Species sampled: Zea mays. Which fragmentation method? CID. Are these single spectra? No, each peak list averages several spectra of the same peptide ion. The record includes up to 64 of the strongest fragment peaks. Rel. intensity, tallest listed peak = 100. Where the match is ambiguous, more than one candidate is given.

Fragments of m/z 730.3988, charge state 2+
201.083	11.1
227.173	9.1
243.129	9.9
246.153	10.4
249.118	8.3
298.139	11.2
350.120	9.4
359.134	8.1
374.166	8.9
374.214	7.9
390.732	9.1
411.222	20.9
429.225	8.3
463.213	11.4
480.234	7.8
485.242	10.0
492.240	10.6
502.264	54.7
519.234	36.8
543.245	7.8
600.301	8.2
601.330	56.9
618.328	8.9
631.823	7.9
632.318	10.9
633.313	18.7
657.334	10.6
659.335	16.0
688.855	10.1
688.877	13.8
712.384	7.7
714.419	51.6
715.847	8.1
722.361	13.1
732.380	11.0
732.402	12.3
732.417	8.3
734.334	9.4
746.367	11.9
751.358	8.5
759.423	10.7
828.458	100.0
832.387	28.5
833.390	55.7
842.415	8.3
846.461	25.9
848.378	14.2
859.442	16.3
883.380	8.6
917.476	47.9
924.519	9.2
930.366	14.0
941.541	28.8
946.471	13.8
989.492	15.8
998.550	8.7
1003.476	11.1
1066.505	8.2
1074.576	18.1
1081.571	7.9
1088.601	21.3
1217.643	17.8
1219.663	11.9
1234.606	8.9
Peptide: IEEFLNLVQQAR 99%
Modified residues: none; Theoretical neutral mass: 1458.7831 Da; Intensity explained: 43%; Backbone bonds with an ion: 9 of 11
Annotated peaks: b2 243.129; y2 246.153; y3 374.214; y4-NH3 485.242; y4 502.264; b4 519.234; y5 601.330; b5 632.318; y6 714.419; b6 746.367; y7 828.458; b7-NH3 842.415; b7 859.442; y8-NH3 924.519; y8 941.541; y9 1088.601; y10 1217.643